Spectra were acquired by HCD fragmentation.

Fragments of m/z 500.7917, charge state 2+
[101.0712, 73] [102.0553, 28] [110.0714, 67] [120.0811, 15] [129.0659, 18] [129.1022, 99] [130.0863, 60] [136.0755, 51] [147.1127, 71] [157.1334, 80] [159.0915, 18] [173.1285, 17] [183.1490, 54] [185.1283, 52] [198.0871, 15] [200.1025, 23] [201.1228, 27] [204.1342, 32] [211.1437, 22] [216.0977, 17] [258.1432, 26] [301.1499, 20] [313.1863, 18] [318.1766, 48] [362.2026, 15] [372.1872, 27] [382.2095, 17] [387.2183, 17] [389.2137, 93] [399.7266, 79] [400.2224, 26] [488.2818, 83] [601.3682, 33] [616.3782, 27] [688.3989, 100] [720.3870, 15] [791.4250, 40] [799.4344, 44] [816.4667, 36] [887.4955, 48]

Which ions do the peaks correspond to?
147.1127 y1; 204.1342 y2; 318.1766 y3; 389.2137 y4; 488.2818 y5; 601.3682 y6; 688.3989 y7; 887.4955 y9; 185.1283 b2; 313.1863 b3; 400.2224 b4; 129.1022 y1-H2O; 130.0863 y1-NH3; 301.1499 y3-NH3; 372.1872 y4-NH3; 799.4344 y8-NH3; 399.7266 y8-H2O 2+; 382.2095 b4-H2O; 157.1334 a2; 173.1285 internal SI-CO; 198.0871 internal QS-H2O; 200.1025 internal AQ; 201.1228 internal SI; 216.0977 internal QS; 101.0712 imm Q

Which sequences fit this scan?
IAQSIVANGK, 0.99

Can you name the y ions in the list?
y1, y2, y3, y4, y5, y6, y7 and y9.

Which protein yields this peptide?
Fructose-bisphosphate aldolase B (ALDOB, P05062), residues 19 to 28.

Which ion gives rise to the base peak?
mz=688.3989; ion=y7; description=the last 7 residues (SIVANGK), charge 1+